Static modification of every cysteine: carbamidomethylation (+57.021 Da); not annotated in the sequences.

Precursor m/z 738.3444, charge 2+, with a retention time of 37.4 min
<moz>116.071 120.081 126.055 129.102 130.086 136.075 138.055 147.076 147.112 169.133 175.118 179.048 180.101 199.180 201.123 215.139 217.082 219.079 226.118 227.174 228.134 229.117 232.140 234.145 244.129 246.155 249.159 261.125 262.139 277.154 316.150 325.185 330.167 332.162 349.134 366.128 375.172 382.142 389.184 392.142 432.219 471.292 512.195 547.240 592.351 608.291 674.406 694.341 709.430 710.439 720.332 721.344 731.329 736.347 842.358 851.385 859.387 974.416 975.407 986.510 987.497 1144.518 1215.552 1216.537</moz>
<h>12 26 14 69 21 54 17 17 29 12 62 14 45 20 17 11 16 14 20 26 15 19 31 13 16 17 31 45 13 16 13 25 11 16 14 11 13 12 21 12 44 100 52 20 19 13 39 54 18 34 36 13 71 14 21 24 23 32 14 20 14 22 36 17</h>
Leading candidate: IM[Oxidation]AGIDQPSN[Deamidated]GEAR [99%]
Elemental formula: C59H98N18O24S; Theoretical neutral mass: 1474.6722 Da; Error: +1.4 ppm
Annotated peaks: 175.12 y1, 246.16 y2, 261.13 b2, 325.19 b4-CH4SO, 332.16 b3, 389.18 b4, 432.22 y4, 547.24 y5, 731.33 y7, 842.36 y8-NH3, 859.39 y8, 974.42 y9, 1144.52 y11, 1215.55 y12

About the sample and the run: Digestion was done with trypsin. Acquisition details: instrument Q Exactive Plus, fragmentation HCD.